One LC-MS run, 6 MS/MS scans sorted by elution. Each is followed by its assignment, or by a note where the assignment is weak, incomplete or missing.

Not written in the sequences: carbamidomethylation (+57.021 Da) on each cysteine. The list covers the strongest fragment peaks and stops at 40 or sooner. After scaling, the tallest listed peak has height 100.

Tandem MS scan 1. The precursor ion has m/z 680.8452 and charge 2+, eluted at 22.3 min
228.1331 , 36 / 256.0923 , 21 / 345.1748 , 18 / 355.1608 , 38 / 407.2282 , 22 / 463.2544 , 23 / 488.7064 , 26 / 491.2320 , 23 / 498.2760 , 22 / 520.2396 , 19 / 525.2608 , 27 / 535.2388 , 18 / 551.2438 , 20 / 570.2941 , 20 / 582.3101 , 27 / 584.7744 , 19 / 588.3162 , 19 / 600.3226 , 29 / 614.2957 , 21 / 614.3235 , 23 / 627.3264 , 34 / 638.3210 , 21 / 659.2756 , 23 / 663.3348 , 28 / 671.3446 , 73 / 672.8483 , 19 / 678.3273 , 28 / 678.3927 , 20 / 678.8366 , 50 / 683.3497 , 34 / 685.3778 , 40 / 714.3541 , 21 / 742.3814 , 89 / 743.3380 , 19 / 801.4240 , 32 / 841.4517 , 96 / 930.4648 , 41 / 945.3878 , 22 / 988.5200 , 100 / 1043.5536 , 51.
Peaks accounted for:
b3-H2O 256.0923
y4-NH3 345.1748
b4-H2O 355.1608
y5 463.2544
b5 520.2396
y7 671.3446
y8 742.3814
y9 841.4517
y10 988.5200
Potential peptides: {"GESVFVAAHTSAGK": "90%"}

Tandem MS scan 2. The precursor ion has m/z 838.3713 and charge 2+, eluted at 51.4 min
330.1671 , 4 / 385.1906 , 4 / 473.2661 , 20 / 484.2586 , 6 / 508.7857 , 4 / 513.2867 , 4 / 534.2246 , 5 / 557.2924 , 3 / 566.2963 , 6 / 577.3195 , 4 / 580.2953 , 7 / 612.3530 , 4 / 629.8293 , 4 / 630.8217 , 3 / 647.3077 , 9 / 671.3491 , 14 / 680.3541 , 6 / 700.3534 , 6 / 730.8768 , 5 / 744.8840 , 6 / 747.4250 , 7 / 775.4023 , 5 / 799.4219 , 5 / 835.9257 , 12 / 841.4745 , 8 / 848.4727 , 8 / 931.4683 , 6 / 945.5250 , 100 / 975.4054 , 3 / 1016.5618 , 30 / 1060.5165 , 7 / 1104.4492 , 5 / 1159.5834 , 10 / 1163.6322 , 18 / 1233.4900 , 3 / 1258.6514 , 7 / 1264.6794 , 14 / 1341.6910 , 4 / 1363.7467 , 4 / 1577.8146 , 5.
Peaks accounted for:
b3 330.1671
y7 975.4054
y8 1104.4492
y9 1233.4900
Potential peptides: {"ESLLEETEEDYYR": "90%"}

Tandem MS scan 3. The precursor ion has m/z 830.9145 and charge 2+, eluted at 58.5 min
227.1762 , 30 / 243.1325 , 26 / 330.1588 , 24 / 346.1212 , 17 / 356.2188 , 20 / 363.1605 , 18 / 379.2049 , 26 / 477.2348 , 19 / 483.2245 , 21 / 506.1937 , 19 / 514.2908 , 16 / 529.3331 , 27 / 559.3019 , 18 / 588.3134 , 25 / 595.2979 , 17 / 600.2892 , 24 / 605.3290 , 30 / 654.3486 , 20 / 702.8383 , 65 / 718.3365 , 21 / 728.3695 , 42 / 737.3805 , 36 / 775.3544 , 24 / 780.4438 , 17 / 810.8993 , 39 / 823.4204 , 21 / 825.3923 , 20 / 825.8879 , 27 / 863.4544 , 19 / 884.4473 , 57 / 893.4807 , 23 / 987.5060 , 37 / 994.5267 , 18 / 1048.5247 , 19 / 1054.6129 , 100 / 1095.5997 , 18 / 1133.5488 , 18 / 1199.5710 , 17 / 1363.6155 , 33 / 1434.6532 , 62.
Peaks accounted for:
b2 227.1762
y6 737.3805
y7 884.4473
y12 1363.6155
y13 1434.6532
Potential peptides: {"LLAGGDSYFSENLFK": "90%"}

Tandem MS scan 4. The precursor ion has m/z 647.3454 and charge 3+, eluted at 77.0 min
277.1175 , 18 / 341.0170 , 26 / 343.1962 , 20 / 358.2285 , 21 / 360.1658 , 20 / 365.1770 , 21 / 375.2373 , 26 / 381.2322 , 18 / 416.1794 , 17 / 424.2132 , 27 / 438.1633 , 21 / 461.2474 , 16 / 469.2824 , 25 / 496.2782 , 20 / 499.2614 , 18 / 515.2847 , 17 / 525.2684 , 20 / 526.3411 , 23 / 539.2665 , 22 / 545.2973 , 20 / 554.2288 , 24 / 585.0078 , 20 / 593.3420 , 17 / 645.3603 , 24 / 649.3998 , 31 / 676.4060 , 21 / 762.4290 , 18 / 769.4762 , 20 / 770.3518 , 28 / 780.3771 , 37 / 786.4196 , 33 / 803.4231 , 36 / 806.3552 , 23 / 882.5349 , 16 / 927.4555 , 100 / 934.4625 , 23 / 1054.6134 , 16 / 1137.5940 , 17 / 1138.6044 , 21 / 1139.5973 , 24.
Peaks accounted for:
b5-H2O 525.2684
int FENY 554.2288
y6 780.3771
b7 803.4231
y7 927.4555
y9 1137.5940
y9 isotope 1138.6044
Potential peptides: {"ENVSLLFPIFENYLNK": "60%"}

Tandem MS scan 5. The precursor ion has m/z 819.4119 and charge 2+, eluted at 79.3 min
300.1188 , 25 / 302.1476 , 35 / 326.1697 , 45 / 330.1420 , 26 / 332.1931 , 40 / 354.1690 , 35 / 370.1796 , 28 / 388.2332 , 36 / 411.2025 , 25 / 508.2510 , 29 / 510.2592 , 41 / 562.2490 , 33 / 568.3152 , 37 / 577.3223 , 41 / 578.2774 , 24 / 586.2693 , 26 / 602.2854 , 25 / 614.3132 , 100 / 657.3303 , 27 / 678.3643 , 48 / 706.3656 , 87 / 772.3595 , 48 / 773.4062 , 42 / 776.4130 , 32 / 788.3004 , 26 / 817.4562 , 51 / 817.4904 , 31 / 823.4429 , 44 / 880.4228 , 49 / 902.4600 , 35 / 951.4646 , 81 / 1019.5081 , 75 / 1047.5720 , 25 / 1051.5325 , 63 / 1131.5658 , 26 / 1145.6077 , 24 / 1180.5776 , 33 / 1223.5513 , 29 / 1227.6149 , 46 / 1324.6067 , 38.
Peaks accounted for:
int PLD 326.1697
y3 332.1931
b3 411.2025
b4 508.2510
y5 562.2490
y11 2+ 614.3132
y7-NH3 772.3595
y8 902.4600
y11 1227.6149
Potential peptides: {"[Gln->pyro-Glu]-QIWPLDLQVDDQGK": "90%"}

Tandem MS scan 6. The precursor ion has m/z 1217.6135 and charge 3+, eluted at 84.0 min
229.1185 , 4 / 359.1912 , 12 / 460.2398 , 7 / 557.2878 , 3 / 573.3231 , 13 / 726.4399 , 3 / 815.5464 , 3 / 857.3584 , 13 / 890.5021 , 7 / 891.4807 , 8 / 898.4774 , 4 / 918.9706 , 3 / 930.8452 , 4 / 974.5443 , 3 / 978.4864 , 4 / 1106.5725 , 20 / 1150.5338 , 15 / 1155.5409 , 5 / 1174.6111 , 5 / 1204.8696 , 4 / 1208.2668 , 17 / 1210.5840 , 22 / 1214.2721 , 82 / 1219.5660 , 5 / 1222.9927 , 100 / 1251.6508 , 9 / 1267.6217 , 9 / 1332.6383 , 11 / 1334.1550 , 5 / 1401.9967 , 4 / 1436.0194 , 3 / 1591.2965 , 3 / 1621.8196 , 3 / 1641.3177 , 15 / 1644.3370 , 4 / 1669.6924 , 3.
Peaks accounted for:
y4 460.2398
y5 557.2878
b8 857.3584
b11 1150.5338
Potential peptides: {"SPTQEANEPPVPIYIVTDPFQLPADFLNPSPEK": "60%"}

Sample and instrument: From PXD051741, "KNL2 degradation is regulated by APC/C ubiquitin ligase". Organism(s): Arabidopsis thaliana. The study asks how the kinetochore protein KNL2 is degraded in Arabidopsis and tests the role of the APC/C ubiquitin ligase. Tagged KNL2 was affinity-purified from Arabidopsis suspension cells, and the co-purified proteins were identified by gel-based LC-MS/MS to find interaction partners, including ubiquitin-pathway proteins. Recorded for this sample: extract: IgG bead affinity purification, in-gel tryptic digest. The digestion used trypsin. Instrument for these spectra: maXis.